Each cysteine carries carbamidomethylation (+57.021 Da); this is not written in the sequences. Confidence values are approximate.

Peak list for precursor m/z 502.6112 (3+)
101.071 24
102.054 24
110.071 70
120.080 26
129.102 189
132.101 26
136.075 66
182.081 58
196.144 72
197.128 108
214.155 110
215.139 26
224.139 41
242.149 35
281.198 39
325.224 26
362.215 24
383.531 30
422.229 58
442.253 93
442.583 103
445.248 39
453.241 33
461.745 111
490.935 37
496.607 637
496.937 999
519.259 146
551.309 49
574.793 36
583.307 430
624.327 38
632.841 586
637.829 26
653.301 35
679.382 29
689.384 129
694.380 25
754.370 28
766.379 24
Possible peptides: {"QLVKDRLGGRSGGY": "99%"}
Formula: C64H108N22O20 | Mass error: +0.5 ppm | Protein: Protein disulfide-isomerase A6 (PDIA6, Q15084) | Species: Homo sapiens | Residues whose order the peaks leave open: G8-G13
Assigned peaks: 182.081 y(1) +Y, 653.301 y(7), 766.379 y(8) +L, 461.745 y(9)++ +R, 519.259 y(10)++ +D, 583.307 y(11)++ +K, 632.841 y(12)++ +V, 422.229 y(12)+++, 689.384 y(13)++ +L, 242.149 b(2) +QL, 574.793 y(11)-NH3++, 624.327 y(12)-NH3++, 224.139 b(2)-H2O, 362.215 b(6)-NH3++, 101.071 a(1), 214.155 a(2), 496.607 prec-H2O+++, 496.937 prec-NH3+++, 136.075 imm(Y)

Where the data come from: Origin (species): Homo sapiens. Acquired with HCD fragmentation.